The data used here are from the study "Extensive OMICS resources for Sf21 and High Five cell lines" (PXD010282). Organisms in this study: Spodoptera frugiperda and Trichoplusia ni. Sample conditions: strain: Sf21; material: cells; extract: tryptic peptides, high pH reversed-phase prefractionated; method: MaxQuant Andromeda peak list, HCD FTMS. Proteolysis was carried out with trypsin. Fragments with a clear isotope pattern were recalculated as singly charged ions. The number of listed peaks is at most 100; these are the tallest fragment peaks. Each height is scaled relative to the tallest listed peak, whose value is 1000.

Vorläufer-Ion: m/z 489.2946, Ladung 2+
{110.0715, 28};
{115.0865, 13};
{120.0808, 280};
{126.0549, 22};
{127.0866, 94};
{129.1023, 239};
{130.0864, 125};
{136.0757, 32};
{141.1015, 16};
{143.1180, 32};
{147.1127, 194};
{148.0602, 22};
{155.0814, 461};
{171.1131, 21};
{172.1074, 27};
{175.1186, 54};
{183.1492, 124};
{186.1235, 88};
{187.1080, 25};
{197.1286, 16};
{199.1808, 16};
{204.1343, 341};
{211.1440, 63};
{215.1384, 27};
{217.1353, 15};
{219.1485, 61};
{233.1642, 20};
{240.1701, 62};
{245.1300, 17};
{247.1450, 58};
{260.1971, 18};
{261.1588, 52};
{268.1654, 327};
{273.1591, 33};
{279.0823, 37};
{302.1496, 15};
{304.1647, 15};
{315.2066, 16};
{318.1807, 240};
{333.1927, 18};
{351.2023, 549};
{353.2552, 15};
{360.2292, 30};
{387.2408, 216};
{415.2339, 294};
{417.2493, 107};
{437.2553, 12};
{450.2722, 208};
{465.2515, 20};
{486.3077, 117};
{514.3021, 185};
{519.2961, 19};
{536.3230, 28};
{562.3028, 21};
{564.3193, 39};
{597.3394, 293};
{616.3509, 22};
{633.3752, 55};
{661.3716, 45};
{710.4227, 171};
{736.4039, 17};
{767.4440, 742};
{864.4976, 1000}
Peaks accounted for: y(1) at 147.11, y(2) at 204.13, y(3) at 351.20, y(4) at 450.27, y(5) at 597.34, y(6) at 710.42, y(7) at 767.44, y(8) at 864.50, b(2) at 211.14, b(3) at 268.17, y(1)-H2O at 129.10, y(1)-NH3 at 130.09, y(2)-H2O at 186.12, y(2)-NH3 at 187.11, y(3)-H2O at 333.19, a(2) at 183.15, a(3) at 240.17, int(PG-CO) at 127.09, int(GL-CO) at 143.12, int(PG) at 155.08, int(GL) at 171.11, int(FV-CO) at 219.15, int(LF-CO) at 233.16, int(FV) at 247.15, int(LF) at 261.16, int(VFG) at 304.16, int(GLF) at 318.18, int(LFV) at 360.23, int(PGLF) at 415.23, int(GLFV) at 417.25, int(PGLFV) at 514.30, int(PGLFVF) at 661.37, immonium F at 120.08
Best match: IPGLFVFGK
ID confidence: 99%
Monoisotopic mass: 976.5746 Da
Precursor mass error: +0.1 ppm
Bond coverage: 8 of 8
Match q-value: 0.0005
Neutral mass: 976.575 Da